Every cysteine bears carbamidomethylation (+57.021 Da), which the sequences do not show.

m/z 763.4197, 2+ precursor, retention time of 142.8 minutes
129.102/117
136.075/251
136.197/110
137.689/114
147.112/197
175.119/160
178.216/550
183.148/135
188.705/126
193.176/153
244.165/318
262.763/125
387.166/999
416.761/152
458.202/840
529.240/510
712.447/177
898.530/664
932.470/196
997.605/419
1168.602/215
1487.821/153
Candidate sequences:
* [-17.0265]-QFQAAVSVIQNLPK	firm, 99%
Modified residues: cyclisation to pyroglutamate on the N-terminus; Elemental formula: C70H112N18O20; Monoisotopic mass: 1524.8300 Da; Precursor error: -3.4 ppm; Share of listed intensity explained: 61%; Backbone bonds with an ion: 6 of 13; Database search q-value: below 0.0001; Protein match: Acyl-CoA-binding domain-containing protein 4 (ACBD4, Q8NC06); Taxon: Homo sapiens; Precursor neutral mass: 1524.825 Da
Identified fragments:
y1	147.112
y2	244.165
y8	898.530
y9	997.605
b3	387.166
b4	458.202
b5	529.240
y1-18	129.102

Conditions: Material from Homo sapiens was analysed. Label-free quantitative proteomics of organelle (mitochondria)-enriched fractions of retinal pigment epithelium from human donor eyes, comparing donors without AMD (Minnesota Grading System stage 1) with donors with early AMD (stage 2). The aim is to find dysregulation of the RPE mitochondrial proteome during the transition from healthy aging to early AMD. Experimental condition: material: retinal pigment epithelium, organelle-enriched fraction; clinical group: no AMD (Minnesota Grading System stage 1). The proteins were cleaved with trypsin. The mass spectrometer was Orbitrap Fusion Lumos.